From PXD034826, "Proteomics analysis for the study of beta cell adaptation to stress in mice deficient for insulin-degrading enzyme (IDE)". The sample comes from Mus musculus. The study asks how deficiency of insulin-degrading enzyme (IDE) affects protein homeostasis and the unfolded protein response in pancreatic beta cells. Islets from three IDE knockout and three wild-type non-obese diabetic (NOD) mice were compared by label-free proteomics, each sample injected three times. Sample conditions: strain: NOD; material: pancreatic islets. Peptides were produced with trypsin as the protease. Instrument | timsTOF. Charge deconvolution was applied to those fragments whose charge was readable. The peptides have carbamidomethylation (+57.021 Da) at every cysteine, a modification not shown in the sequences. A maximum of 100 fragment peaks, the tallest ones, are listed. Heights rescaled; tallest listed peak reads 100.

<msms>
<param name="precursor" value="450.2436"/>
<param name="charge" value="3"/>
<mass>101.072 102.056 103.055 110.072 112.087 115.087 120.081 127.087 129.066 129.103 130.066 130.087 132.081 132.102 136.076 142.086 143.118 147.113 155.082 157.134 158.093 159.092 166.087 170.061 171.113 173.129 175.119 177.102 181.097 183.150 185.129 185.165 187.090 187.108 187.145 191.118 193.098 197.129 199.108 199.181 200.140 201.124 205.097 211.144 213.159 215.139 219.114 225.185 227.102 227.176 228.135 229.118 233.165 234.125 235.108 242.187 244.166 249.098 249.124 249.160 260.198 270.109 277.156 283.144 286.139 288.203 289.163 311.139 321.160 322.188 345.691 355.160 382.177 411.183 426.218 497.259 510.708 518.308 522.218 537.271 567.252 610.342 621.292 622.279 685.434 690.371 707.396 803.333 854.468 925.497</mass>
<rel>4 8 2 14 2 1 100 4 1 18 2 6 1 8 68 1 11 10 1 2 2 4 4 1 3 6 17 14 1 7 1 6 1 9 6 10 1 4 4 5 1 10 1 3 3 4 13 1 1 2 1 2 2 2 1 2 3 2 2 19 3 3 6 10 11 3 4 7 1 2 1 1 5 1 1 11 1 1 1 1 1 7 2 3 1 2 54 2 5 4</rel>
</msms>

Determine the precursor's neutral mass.
Applying (m/z − 1.00728) × 3 yields 1347.709 Da.

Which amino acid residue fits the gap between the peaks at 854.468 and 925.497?
The distance between the peaks is 71.029, which fits the residue mass of alanine (A), 71.037.

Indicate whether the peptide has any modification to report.
None.

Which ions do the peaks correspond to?
120.08 (imm(F)), 136.08 (imm(Y)), 707.40 (y6), 249.16 (a2), 175.12 (y1), 110.07 (imm(H)), 219.11 (FA internal), 497.26 (y4), 283.14 (YF-CO internal), 191.12 (FA-CO internal), 610.34 (y5), 311.14 (YF internal), 183.15 (PL-CO internal), 277.16 (b2), 382.18 (YFA internal), 854.47 (y7), 925.50 (y8), 211.14 (PL internal), 690.37 (y6-NH3), 158.09 (y1-NH3), 112.09 (imm(R-NH3)), 157.13 (LA-CO internal), 426.22 (y3), 345.69 (y6-NH3 2+), 185.13 (LA internal)

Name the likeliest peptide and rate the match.
* IYFAFPLANHR: 99%

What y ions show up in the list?
y1, y3, y4, y5, y6, y7 and y8.

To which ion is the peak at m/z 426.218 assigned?
The annotation at m/z 426.218 is y3, which stands for the last 3 residues (NHR), charge 1+.

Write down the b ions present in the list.
b2.

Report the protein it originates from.
GPI inositol-deacylase (Pgap1, Q3UUQ7), residues 368 to 378.